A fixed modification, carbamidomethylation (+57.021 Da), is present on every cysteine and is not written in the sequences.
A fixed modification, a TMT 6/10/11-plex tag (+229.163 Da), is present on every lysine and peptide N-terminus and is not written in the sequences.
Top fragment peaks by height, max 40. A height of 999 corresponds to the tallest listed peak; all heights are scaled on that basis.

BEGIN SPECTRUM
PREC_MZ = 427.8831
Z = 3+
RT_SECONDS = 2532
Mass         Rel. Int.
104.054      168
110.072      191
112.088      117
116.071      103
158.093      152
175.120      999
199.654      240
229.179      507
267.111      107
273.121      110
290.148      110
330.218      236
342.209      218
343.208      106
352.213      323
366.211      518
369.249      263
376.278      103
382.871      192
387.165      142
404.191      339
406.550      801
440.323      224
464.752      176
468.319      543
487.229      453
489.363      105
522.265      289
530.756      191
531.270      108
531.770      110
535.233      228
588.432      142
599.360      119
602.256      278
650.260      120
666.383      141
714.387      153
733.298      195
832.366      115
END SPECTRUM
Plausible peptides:
* RVM[Oxidation]DMNDR [90%]
* RVMDM[Oxidation]NDR [5%]
Positional isomers that this scan does not fully resolve.
Elemental formula: C47[13C]4H89N16[15N]O17S2
Calculated mass: 1280.6168 Da
Mass error: +8.3 ppm
Share of listed intensity explained: 43%
Backbone bonds with an ion: 5 of 7
Taxon: Desulfitobacterium hafniense
Order not fixed by the main ion series: R1-M3
Marked peaks, taking the likeliest candidate: 104.05 = imm M, 112.09 = imm R-NH3, 158.09 = y1-NH3, 175.12 = y1, 273.12 = y2-NH3, 290.15 = y2, 387.17 = y3-NH3, 404.19 = y3, 406.55 = p-CH4SO+++, 468.32 = b2-NH3, 535.23 = y4, 650.26 = y5, 733.30 = y6-CH4SO, 832.37 = y7-CH4SO

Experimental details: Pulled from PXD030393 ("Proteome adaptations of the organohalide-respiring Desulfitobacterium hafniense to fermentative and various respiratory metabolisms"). The sample originates from Desulfitobacterium hafniense DCB-2. Conditions of this sample: strain: DCB-2; material: cells; extract: OFF-Gel peptide fraction; fraction: 07. Protein digestion was performed with trypsin. Instrument: Orbitrap Fusion Lumos; fragmentation: HCD.